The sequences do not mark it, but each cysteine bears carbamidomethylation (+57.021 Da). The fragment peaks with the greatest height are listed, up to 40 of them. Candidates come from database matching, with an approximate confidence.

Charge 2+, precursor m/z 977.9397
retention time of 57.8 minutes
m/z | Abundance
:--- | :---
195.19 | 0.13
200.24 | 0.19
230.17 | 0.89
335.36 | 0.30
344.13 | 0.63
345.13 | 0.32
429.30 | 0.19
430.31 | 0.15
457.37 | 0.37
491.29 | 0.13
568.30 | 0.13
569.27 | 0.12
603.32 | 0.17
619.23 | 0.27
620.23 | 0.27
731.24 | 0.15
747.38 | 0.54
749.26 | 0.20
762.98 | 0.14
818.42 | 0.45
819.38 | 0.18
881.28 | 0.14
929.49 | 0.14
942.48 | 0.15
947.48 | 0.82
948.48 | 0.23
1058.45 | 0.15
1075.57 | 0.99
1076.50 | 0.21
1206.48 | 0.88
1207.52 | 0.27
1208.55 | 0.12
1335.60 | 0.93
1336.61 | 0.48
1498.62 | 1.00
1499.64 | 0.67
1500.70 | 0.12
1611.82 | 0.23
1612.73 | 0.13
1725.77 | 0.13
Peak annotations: 335.36 [y2]; 491.29 [y4]; 619.23 [y5]; 747.38 [y7]; 818.42 [y8]; 947.48 [y9]; 1075.57 [y10]; 1206.48 [y11]; 1335.60 [y12]; 1498.62 [y13]; 1611.82 [y14]; 1725.77 [y15]; 230.17 [b2]; 344.13 [b3]; 457.37 [b4]; 749.26 [b6]; 929.49 [y9-H2O]; 1058.45 [y10-NH3]; 603.32 [b5-NH3]; 731.24 [b6-H2O]; 429.30 [a4]; 819.38 [y8 isotope]; 948.48 [y9 isotope]; 1076.50 [y10 isotope]; 1207.52 [y11 isotope]; 1499.64 [y13 isotope]; 1612.73 [y14 isotope]
Rank 1: TQNIYEMQEAGAQGVCR
Reliability: 99%
Alternatives: none
PTMs: only the fixed ones | Chemical formula: C79H127N25O29S2 | Error: -1.3 ppm

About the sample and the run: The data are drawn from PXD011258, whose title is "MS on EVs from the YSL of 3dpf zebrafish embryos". Species sampled: Danio rerio. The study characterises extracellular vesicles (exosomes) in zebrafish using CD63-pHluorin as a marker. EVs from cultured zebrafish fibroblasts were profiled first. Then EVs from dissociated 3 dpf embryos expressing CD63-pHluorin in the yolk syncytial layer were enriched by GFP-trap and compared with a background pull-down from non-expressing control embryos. Recorded for this sample: material: extracellular vesicles. The proteins had been digested by trypsin. Tandem mass spectra were obtained on LTQ Orbitrap by means of HCD fragmentation. Low-resolution MS/MS; allow 0.5 m/z on fragment masses.